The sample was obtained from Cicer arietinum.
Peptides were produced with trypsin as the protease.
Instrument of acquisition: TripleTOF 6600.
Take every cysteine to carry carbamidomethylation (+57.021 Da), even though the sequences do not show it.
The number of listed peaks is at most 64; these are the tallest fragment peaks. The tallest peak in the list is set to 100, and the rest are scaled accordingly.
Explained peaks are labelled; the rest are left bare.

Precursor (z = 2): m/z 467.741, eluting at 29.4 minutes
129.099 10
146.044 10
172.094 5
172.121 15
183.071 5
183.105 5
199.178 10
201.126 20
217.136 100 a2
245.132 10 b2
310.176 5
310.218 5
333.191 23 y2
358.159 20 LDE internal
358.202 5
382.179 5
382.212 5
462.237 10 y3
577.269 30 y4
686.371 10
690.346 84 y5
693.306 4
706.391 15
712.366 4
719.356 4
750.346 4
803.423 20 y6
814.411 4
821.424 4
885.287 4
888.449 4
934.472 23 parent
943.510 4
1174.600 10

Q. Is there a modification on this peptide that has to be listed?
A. No, nothing to report.

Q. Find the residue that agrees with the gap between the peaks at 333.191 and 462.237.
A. The gap comes to 129.046. The residue that fits is glutamate (E), residue mass 129.043.

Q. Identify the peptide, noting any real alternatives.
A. MILDEWK 99%